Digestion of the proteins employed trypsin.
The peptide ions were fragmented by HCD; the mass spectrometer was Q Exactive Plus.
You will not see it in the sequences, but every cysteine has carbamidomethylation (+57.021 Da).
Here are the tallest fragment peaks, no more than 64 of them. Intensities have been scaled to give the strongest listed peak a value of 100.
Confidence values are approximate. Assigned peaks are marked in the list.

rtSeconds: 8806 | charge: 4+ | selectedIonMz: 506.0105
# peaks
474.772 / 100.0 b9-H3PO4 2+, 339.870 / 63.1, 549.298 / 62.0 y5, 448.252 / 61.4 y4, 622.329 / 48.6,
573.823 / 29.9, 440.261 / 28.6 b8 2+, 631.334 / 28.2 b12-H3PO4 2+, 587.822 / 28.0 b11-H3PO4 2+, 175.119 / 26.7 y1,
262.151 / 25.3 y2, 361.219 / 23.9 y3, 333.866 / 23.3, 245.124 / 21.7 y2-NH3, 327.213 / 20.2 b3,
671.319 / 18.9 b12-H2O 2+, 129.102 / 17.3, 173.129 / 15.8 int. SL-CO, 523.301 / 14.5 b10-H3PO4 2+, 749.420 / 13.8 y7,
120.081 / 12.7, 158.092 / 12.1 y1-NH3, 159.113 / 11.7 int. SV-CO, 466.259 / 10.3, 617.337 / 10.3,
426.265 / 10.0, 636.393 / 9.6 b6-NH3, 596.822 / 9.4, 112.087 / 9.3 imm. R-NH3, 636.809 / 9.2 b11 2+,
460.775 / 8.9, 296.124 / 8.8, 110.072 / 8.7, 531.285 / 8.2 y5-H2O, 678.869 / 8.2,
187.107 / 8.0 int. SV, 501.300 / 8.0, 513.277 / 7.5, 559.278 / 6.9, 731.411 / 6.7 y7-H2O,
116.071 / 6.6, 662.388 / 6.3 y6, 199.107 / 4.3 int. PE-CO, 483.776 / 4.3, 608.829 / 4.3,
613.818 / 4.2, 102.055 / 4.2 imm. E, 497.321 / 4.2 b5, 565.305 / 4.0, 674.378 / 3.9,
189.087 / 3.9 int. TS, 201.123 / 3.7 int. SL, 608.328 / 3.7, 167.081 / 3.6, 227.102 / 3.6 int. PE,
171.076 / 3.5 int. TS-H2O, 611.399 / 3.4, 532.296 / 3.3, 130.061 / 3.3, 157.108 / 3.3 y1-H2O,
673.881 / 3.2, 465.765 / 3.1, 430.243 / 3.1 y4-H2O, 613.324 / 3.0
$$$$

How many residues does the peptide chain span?
It has 18 residues.

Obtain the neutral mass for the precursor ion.
Mass (neutral) 2020.013 Da, computed as (m/z − 1.00728) × 4.

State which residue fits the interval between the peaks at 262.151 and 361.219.
The residue mass of valine (V) is 99.068, which matches the gap of 99.068.

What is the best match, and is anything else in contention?
RLGGLRPES(ph)PESLTSVSR
Confidence: almost certain